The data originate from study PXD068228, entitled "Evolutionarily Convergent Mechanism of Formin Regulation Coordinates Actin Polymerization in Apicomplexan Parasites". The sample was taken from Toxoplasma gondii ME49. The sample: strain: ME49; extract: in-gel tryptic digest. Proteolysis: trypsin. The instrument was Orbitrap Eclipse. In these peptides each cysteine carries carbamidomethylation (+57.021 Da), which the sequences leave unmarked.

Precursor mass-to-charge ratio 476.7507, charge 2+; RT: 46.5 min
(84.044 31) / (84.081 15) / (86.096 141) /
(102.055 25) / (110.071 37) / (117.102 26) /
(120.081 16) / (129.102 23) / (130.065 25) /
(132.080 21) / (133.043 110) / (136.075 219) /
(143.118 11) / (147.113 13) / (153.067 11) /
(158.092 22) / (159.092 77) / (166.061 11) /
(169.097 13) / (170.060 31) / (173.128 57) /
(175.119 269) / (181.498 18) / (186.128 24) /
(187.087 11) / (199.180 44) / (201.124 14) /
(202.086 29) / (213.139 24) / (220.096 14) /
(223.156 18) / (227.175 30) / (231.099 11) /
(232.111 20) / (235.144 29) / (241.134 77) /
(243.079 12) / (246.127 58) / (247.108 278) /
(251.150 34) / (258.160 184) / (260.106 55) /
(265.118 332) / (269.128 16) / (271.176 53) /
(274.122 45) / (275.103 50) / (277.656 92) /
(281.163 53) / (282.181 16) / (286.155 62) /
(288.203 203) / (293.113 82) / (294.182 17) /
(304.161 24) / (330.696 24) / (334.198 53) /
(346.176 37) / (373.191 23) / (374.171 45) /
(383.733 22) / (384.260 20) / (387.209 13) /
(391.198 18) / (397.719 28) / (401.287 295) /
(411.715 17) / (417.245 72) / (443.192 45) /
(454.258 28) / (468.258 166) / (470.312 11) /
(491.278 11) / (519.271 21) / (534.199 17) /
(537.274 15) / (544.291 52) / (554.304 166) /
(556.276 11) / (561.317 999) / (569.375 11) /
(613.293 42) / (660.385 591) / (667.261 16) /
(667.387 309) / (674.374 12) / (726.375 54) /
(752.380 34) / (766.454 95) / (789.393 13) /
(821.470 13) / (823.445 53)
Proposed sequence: EYVCIIR
Confidence: very strong
Mass error: +2.2 ppm; Intensity explained: 59%; Bond coverage: 6 of 6; Source protein: rRNA pseudouridine synthase (TGME49_214210, A0A125YRK1); Position in protein: 144-150; Organism: Toxoplasma gondii; Observed mass: 951.487 Da
Peak assignments: 175.119 y1 | 288.203 y2 | 401.287 y3 | 561.317 y4 | 281.163 y4 2+ | 660.385 y5 | 330.696 y5 2+ | 823.445 y6 | 293.113 b2 | 158.092 y1-NH3 | 271.176 y2-NH3 | 384.260 y3-NH3 | 544.291 y4-NH3 | 275.103 b2-H2O | 374.171 b3-H2O | 534.199 b4-H2O | 102.055 a1 | 265.118 a2 | 199.180 int II-CO | 227.175 int II | 232.111 int VC-CO | 246.127 int CI-CO | 260.106 int VC | 274.122 int CI | 373.191 int VCI | 387.209 int CII | 84.044 Imm-E-H2O | 86.096 Imm-L/I | 133.043 Imm-C(cam) | 136.075 Imm-Y
Probable second peptide in the scan: WVIHIER, charge 2, m/z 476.77; its peaks: 286.155 b2 | 304.161 y2 | 417.245 y3 | 554.304 y4 | 667.387 y5 | 766.454 y6